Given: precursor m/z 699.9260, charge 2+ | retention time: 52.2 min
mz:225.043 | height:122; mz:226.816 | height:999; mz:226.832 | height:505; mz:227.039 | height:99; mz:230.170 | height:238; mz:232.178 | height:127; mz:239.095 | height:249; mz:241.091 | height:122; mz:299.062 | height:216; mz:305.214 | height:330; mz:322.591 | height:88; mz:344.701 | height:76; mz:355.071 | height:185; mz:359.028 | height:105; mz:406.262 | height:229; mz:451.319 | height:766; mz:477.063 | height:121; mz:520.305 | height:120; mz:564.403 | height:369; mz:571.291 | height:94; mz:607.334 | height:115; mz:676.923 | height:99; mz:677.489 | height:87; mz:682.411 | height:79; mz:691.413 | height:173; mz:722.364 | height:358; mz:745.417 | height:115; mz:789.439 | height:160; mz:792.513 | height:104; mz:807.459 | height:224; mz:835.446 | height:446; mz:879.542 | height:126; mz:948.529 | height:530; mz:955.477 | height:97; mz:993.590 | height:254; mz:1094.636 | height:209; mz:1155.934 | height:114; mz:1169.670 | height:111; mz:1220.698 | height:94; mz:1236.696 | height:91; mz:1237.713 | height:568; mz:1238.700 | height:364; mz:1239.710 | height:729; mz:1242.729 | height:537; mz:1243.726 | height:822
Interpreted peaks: 451.319 y1, 564.403 y2, 677.489 y3, 792.513 y4, 879.542 y5, 993.590 y6, 406.262 b1, 520.305 b2, 607.334 b3, 722.364 b4, 835.446 b5, 948.529 b6, 691.413 precursor-NH3^2, 305.214 tag ion
Proposed peptide: (tmtpro)-TNSS(fo)IIK(tmtpro)
Estimated confidence: strong, 90%
Molecular formula: C49[13C]14H109N11[15N]4O19
Precursor mass error: -0.1 ppm
Bonds covered: 6 of 6
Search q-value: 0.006
Source protein: Large ribosomal subunit protein uL2 (rplB, Q6MJ17)
Organism: Bdellovibrio bacteriovorus

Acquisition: Peptides were produced with trypsin as the protease. The experiment used Orbitrap Fusion Lumos as its mass spectrometer.